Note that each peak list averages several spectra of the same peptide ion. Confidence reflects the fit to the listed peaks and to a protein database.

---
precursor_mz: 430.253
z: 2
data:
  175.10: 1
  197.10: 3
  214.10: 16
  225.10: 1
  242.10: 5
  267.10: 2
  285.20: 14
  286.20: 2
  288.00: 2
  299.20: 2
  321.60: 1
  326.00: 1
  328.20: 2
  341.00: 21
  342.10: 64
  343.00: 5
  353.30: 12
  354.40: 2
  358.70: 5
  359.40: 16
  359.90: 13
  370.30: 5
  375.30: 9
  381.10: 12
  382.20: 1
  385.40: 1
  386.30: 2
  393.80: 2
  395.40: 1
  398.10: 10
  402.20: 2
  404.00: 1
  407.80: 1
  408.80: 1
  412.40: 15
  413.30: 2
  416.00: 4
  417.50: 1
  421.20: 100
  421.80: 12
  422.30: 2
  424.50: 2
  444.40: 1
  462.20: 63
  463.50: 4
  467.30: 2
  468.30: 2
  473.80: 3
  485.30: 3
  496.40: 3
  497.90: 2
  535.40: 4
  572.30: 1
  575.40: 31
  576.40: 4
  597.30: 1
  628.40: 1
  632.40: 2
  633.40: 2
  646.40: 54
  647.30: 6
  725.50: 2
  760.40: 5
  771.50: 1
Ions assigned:
m/z 375.30: y3+ +SIR
m/z 462.20: y4+ +S
m/z 575.40: y5+ +L
m/z 646.40: y6+ +A
m/z 760.40: y7+ +N
m/z 214.10: b2+ +VN
m/z 285.20: b3+ +A
m/z 398.10: b4+ +L
m/z 485.30: b5+ +S
m/z 197.10: b2-NH3+
m/z 267.10: b3-H2O+
m/z 370.30: a4+
m/z 381.10: y7++ or b4-NH3+
m/z 421.20: p-H2O++
m/z 576.40: y5+ iso1
m/z 647.30: y6+ iso1
Suggested sequence: VNALSSIR - 0.99
Modifications: none
Calculated monoisotopic mass: 858.4923 Da
Backbone bonds with an ion: 5 of 7
Source protein: Large ribosomal subunit protein bL31m (tam9, G2TRQ8)
Residues whose order the peaks leave open: S6-R8

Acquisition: The biological source of the sample is Schizosaccharomyces pombe. The spectra were recorded with CID fragmentation. Fragment m/z values are accurate only to about 0.5.